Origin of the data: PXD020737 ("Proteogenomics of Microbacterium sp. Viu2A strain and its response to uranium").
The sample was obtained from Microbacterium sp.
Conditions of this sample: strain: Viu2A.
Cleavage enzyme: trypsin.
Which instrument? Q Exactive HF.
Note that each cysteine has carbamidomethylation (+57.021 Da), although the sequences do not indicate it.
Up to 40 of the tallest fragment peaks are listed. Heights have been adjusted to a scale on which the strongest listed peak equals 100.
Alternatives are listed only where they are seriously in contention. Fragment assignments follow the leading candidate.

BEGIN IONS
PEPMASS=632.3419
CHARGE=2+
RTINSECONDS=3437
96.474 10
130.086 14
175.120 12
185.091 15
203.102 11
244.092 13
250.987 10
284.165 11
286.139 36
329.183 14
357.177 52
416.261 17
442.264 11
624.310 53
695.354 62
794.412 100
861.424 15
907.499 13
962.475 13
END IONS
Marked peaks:
175.120	y1+ +R
624.310	y6+
695.354	y7+ +A
794.412	y8+ +V
907.499	y9+ +I
286.139	b3+ +IGD
357.177	b4+ +A
329.183	a4+
244.092	int(GDA)
Call: IGDAIVAGTAYGR
Est. probability: 90%
Modified residues: none
Elemental formula: C55H90N16O18
Calculated mass: 1262.6619 Da
Error: +5.8 ppm
Intensity explained: 74%
Bonds covered: 6 of 12
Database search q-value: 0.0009
Protein match: Translation initiation factor IF-2 (infB, A0AAD4A005)
Position in protein: 621-633
Neutral mass: 1262.669 Da
Order not fixed by the main ion series: I1-D3, G8-G12